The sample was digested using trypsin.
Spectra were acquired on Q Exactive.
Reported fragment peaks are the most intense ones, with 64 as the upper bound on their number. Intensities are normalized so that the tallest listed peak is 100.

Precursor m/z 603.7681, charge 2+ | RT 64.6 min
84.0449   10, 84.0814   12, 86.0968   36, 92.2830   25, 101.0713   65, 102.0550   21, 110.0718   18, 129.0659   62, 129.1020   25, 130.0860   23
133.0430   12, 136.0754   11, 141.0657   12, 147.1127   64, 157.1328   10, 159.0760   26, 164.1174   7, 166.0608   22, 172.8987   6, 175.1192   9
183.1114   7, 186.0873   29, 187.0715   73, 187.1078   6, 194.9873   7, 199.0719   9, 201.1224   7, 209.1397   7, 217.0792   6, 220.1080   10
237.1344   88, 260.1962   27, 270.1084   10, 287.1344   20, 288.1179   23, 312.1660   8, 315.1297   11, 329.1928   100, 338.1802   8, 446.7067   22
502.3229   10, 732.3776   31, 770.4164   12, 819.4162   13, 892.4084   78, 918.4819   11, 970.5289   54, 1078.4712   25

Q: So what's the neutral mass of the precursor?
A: Multiplying (m/z − 1.00728) by 2 gives a neutral mass of 1205.522 Da.

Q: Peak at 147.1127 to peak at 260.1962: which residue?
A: Gap: 113.0835 | Match: leucine or isoleucine (L/I) | Residue mass: 113.0841

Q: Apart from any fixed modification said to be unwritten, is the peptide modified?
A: The answer is yes: carbamidomethylation on C5.

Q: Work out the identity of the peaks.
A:
84.0449  E-H2O immonium
84.0814  K-NH3 immonium
86.0968  L/I immonium
101.0713  a2
102.0550  E immonium
129.0659  b2
129.1020  y1-H2O
130.0860  y1-NH3
133.0430  C(cam) immonium
147.1127  y1
159.0760  int. GE-CO
186.0873  b3
187.0715  int. GE
260.1962  y2
287.1344  a4
315.1297  b4
446.7067  y7^2+
502.3229  y4
732.3776  y6
892.4084  y7
1078.4712  y9

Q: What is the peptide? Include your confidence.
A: GAGEC[Carbamidomethyl]DDELIK [very strong]

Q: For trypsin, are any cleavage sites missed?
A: None.

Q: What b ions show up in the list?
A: b2, b3 and b4.

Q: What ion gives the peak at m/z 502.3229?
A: mz=502.3229; ion=y4; description=the last 4 residues (ELIK), charge 1+